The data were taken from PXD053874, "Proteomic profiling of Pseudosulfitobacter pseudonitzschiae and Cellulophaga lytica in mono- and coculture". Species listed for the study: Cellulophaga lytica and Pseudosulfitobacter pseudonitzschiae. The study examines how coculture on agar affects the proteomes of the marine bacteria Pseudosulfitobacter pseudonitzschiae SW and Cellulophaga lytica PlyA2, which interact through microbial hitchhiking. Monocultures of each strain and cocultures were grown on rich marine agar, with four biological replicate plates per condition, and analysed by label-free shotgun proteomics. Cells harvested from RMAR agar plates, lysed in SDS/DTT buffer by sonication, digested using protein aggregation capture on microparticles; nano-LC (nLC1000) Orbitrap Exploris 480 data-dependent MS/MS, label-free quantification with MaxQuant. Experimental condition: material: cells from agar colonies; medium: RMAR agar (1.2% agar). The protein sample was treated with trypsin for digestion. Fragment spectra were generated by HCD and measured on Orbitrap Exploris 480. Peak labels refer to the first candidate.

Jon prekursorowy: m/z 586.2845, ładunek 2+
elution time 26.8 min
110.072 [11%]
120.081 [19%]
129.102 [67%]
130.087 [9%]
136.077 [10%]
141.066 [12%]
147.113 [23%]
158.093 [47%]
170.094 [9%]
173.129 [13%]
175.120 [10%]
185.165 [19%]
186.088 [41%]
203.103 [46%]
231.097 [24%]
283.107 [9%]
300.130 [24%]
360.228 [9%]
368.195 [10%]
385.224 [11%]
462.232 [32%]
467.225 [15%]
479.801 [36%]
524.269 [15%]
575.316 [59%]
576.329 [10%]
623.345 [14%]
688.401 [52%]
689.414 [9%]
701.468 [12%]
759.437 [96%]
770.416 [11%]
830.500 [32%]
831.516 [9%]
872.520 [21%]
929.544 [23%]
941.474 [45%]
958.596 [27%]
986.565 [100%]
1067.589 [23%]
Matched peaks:
147.113  y1 +K
524.269  y4 +DYV
623.345  y5 +V
770.416  y6 +F
941.474  y8 +GN
231.097  b2 +TE
129.102  y1-H2O
130.087  y1-NH3
462.232  y8-H2O²⁺
203.103  a2
120.081  immonium F
136.077  immonium Y
First choice: TEGNFVDYVK
Confidence: 0.99
Modifications: none | Explained intensity: 30% | Bonds covered: 5 of 9 | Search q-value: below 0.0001 | Protein: GTPase Obg (obg, F0REG0) | Protein positions: 2-11 | Species: Cellulophaga lytica
Further peaks fit a co-eluting peptide: NAGGLAIIGTER, 2+, precursor 586.33. Ions: y1 175.120, b2 186.088, b4 300.130, y5 575.316, y6 688.401, y7 759.437, y8 872.520, y9 929.544, y10 986.565